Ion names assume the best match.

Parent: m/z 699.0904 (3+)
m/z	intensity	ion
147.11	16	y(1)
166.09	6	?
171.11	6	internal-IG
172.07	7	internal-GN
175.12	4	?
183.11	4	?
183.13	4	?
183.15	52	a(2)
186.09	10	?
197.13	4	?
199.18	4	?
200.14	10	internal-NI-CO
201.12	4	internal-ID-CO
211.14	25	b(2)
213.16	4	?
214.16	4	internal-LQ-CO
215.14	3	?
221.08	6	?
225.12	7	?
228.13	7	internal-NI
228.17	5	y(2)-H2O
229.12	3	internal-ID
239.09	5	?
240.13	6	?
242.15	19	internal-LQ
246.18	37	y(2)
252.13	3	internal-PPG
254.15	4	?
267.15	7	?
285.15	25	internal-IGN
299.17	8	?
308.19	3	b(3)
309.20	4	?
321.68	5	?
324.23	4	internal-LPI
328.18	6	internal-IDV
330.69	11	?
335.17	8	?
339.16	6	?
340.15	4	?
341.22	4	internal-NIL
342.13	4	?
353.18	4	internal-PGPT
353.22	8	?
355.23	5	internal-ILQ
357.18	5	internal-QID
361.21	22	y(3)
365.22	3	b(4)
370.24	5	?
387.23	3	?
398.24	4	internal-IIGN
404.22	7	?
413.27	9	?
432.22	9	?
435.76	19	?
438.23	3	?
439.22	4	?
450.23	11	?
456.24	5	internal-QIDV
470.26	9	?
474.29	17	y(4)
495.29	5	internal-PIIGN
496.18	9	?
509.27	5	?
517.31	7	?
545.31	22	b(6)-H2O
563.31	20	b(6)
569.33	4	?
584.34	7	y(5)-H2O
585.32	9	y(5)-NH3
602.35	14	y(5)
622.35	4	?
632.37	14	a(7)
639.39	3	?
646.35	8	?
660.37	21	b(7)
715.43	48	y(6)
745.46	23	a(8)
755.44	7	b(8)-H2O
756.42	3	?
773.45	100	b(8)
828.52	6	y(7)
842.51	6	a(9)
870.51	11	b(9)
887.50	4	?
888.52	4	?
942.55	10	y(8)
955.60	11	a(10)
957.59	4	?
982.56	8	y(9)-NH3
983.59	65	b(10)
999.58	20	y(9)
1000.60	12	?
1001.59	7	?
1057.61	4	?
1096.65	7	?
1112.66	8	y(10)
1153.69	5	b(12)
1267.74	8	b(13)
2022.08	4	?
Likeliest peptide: LPPGPTPLPIIGNILQIDVK
ID confidence: more likely than not
Close rivals: PLPGPTPLPIIGNILQIDVK - less likely; LPPGPTPLPILGNILQLDVK - less likely
Observed mass: 2094.249 Da

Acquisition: The sample: genotype: wild type. Digestion of the proteins employed trypsin. Fragmentation | HCD.